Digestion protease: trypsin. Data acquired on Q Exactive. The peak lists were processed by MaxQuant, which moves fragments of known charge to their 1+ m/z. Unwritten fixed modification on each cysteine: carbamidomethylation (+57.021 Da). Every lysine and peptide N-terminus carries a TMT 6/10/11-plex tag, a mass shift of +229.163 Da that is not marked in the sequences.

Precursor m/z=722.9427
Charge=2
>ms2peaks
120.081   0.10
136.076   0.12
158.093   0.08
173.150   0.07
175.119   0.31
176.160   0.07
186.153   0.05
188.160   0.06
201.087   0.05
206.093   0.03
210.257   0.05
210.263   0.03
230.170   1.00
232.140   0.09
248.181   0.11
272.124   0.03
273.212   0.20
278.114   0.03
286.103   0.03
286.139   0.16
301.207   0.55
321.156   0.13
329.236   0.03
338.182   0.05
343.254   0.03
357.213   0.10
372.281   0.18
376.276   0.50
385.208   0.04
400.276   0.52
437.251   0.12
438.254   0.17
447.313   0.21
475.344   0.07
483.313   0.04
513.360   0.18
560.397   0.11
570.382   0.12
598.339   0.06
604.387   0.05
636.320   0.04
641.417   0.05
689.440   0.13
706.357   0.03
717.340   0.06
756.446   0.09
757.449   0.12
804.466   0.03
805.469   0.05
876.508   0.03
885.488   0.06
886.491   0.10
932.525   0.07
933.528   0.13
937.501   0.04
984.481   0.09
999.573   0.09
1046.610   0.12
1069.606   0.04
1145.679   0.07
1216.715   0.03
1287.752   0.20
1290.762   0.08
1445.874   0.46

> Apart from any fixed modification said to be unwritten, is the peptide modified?
Modifications to report: none.

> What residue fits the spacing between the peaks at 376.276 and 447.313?
For a gap of 71.037, the match is alanine (A), with residue mass 71.037.

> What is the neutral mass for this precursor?
The m/z less the proton mass (1.00728), all multiplied by 2, is 1443.871 Da.

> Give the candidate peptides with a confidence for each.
{"AVIGADELAK": "99%"}

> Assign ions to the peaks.
230.17 [whole tag] | 273.21 [a1] | 301.21 [b1] | 372.28 [a2] | 376.28 [y1] | 400.28 [b2] | 438.25 [y6++] | 447.31 [y2] | 513.36 [b3] | 560.40 [y3] | 570.38 [b4] | 641.42 [b5] | 689.44 [y4] | 756.45 [b6] | 804.47 [y5] | 885.49 [b7] | 932.53 [y7] | 1069.61 [b9]

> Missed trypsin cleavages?
Missed cleavages: none.

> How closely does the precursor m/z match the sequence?
Calculated m/z: 722.9424; error: +0.4 ppm.

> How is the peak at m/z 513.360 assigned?
Ion b3 is the peak at m/z 513.360: the first 3 residues (AVI), charge 1+.